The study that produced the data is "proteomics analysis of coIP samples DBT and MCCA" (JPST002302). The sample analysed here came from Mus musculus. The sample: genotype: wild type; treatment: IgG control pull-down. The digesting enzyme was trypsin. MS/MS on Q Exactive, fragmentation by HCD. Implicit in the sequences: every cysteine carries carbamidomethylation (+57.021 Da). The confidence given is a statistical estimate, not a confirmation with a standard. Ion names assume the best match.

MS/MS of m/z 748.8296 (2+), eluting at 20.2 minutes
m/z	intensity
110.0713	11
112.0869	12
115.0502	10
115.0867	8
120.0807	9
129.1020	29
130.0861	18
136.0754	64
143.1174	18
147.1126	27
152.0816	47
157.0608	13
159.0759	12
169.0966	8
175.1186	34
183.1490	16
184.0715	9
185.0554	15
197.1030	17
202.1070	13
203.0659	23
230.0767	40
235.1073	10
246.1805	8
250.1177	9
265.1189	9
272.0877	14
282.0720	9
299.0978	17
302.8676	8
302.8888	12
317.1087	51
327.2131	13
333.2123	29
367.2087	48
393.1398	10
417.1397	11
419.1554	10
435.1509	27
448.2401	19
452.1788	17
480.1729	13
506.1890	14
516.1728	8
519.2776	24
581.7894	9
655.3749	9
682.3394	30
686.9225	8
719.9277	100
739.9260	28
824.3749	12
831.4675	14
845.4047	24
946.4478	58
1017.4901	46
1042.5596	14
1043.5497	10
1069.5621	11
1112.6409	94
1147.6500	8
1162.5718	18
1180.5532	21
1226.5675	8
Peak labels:
y1-H2O 129.1020
y1-NH3 130.0861
immonium Y 136.0754
y1 147.1126
b2-H2O 185.0554
b2 203.0659
y2 246.1805
b3-H2O 299.0978
b3 317.1087
y3 333.2123
y4 448.2401
a4 452.1788
b4 480.1729
y5 519.2776
y6 682.3394
y7 845.4047
y8 946.4478
y9 1017.4901
y10 1180.5532
Candidate sequences:
* (fo)-SSNYATYYADSVK - 40%
* S(fo)SNYATYYADSVK - 25%
* SS(fo)NYATYYADSVK - 25%
Source protein: Immunoglobulin heavy variable V10-3 (Ighv10-3, A0A075B5T6)
Taxon: Mus musculus
Measured neutral mass: 1495.645 Da